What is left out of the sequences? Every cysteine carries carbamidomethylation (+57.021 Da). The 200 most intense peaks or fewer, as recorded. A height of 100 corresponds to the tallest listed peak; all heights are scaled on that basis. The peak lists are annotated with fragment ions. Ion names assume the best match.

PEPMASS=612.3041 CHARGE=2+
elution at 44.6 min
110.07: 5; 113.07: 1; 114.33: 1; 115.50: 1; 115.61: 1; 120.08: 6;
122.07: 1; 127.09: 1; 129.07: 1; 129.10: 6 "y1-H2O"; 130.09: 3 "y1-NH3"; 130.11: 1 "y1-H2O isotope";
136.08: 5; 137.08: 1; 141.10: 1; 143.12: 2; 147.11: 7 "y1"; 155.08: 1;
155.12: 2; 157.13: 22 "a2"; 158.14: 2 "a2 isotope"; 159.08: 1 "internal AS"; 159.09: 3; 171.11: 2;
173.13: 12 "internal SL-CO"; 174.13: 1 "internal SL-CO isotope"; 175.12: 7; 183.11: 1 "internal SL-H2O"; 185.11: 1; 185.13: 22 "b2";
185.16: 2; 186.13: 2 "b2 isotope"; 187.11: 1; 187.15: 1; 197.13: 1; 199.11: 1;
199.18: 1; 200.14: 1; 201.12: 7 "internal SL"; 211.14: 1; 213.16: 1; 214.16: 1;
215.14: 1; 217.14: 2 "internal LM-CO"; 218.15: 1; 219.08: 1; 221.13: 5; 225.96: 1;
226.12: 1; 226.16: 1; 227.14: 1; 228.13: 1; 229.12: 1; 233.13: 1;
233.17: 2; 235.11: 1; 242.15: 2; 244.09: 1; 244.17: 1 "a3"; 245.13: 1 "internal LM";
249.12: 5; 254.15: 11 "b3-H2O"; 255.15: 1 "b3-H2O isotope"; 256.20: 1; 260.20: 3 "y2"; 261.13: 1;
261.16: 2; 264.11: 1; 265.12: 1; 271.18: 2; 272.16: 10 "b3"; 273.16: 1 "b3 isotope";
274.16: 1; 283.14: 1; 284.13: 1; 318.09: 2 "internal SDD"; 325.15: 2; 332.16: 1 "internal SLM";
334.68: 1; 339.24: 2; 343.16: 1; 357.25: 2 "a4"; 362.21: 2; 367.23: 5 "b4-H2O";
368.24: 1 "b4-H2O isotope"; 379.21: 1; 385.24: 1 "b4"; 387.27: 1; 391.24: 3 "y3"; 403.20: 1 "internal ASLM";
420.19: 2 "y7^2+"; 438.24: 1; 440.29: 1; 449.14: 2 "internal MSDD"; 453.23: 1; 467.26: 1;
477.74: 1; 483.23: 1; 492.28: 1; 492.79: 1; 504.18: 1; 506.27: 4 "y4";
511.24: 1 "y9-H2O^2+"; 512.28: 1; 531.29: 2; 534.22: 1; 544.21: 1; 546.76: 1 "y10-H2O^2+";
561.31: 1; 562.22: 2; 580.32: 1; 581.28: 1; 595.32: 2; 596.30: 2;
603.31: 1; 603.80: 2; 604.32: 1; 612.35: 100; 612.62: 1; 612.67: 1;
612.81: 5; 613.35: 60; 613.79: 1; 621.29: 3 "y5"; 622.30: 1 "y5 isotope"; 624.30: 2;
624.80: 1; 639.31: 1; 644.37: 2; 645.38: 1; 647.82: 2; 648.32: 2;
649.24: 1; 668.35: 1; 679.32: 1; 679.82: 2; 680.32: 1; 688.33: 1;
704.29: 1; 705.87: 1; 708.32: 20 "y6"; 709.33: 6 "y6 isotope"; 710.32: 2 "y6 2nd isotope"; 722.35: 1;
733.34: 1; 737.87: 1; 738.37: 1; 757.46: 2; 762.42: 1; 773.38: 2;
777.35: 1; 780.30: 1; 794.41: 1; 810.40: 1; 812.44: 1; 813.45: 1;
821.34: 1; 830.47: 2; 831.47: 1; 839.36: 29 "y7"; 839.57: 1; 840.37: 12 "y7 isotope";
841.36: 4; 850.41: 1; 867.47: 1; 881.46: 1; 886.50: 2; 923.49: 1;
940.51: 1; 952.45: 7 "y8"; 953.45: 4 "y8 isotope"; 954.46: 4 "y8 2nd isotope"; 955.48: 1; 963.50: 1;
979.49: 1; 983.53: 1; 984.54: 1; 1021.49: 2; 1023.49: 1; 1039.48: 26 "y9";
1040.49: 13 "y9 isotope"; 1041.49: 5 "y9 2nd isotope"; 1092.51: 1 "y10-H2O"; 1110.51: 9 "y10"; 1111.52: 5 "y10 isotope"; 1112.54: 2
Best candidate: LASLMSDDMLK
Assignment confidence: 99%
Calculated monoisotopic mass: 1222.5937 Da | Error: -0.1 ppm | Matched intensity: 45% | Measured neutral mass: 1222.594 Da

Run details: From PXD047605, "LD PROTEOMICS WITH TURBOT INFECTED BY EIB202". Species of origin: Scophthalmus maximus. The sample: material: liver lipid droplets; time: 48 hours post-injection; treatment: PBS injection (control). Proteins were subjected to digestion with trypsin. Measured on Q Exactive HF (HCD).